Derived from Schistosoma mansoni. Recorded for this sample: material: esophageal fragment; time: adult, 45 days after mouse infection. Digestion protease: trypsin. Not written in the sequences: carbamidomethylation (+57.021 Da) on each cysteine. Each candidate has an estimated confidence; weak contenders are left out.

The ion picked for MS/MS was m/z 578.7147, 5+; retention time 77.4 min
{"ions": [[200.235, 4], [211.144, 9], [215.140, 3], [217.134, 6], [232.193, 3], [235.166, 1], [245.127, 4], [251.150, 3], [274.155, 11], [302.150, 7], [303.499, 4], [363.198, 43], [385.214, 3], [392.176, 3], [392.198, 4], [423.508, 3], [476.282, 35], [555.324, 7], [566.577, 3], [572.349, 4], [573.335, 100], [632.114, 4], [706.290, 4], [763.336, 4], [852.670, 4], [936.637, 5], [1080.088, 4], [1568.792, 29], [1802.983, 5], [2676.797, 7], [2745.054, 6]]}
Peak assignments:
573.335 y5
363.198 y3
476.282 y4
211.144 internal-PL
302.150 internal-PGF
555.324 y5-H2O
245.127 y2-NH3
251.150 internal-LH
215.140 internal-LT
Peptide: KLAVNMVPFPRLHFFM[+15.9949]PGFAPLTSR (0.35); alternatively KLAVNM[+15.9949]VPFPRLHFFMPGFAPLTSR (0.25)
Too few site-determining ions to place the modification firmly.